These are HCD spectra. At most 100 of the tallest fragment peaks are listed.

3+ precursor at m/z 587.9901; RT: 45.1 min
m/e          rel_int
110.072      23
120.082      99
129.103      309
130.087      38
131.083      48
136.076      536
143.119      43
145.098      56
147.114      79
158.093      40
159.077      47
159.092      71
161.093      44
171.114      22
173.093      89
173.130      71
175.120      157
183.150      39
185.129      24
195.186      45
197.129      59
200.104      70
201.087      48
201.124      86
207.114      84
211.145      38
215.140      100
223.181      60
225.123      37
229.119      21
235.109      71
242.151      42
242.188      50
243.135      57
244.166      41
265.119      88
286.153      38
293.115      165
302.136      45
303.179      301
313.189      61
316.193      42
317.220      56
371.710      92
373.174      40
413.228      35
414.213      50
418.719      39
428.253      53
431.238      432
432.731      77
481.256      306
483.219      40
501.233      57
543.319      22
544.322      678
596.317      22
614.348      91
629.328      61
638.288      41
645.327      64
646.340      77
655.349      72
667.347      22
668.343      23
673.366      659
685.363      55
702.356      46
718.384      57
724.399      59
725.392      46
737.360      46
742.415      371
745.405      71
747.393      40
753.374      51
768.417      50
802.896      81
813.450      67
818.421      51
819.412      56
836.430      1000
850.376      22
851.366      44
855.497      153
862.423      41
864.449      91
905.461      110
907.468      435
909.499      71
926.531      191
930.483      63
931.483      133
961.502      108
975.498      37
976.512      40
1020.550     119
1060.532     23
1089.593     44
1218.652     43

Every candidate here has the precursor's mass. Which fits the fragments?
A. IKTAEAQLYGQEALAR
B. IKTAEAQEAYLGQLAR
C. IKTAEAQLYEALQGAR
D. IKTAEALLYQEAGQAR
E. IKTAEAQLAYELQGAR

Candidate E: IKTAEAQLAYELQGAR. Match counts for b and y ions: 11 for A, 10 for B, 14 for C, 5 for D and 19 for E.

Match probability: 0.98
Peak annotations: y1 +R (175.120); y3 +GA (303.179); y4 +Q (431.238); y5 +L (544.322); y6 +E (673.366); y7 +Y (836.430); y7^2 (418.719); y8 +A (907.468); y9 +L (1020.550); b2 +IK (242.188); b5 +TAE (543.319); b6 +A (614.348); b7 +Q (742.415); b7^2 (371.710); b8 +L (855.497); b8^2 (428.253); b9 +A (926.531); b10 +Y (1089.593); b11 +E (1218.652); y1-NH3 (158.093); y3-NH3 (286.153); y4-H2O (413.228); y4-NH3 (414.213); y6-H2O (655.349); y7-H2O (818.421); b7-H2O (724.399); b7-NH3 (725.392); internal TA-CO (145.098); internal TA (173.093); internal LA (185.129); internal AQ (200.104); internal AE (201.087); internal AY-CO (207.114); internal EL-CO (215.140); internal EL-H2O (225.123); internal AY (235.109); internal QL (242.151); internal EL (243.135); internal YE-CO (265.119); internal YE (293.115); internal TAE (302.136); internal AQL (313.189); internal TAEA (373.174); Imm-Y (136.076)